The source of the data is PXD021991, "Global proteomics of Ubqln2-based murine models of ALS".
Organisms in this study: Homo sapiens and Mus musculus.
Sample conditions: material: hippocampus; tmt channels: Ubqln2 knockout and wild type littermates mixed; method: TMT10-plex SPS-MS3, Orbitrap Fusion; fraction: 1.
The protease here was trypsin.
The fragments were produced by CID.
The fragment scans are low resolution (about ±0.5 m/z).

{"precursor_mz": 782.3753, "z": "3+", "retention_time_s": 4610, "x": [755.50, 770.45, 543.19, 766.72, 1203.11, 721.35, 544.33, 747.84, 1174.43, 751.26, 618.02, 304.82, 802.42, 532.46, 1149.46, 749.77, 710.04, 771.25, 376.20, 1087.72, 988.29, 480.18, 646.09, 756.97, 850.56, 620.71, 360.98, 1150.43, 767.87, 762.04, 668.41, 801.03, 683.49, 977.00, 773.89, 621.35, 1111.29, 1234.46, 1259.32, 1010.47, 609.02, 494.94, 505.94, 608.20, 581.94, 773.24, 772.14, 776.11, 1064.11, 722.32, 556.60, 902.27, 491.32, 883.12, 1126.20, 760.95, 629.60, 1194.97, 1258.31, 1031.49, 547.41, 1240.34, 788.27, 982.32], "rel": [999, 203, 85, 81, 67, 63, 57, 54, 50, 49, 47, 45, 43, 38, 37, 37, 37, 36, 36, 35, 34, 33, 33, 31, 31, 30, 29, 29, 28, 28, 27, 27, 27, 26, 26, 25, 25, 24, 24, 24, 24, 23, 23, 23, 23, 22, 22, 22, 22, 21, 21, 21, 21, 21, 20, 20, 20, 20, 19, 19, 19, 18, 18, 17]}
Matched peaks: 376.20 (y1 +K[+229.1629]), 491.32 (y2 +D), 721.35 (y4 +DD), 850.56 (y5 +E), 1010.47 (y6 +C[+57.0215]), 1111.29 (y7 +T), 543.19 (b3 +[+229.1629]-AEI), 1087.72 (b8), 1234.46 (b9 +M[+15.9949]), 668.41 (b10^2+ +T), 770.45 (b5-NH3 or y11-H2O^2+), 722.32 (y4 isotope)
Sequence: [+229.1629]-AEIPFSNVM[+15.9949]TC[+57.0215]EDDDK[+229.1629] (prob. 99%)
Mass error: +3.1 ppm
Explained intensity: 19%
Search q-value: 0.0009
Precursor neutral mass: 2344.104 Da
Order not fixed by the main ion series: A1-I3, P4-V8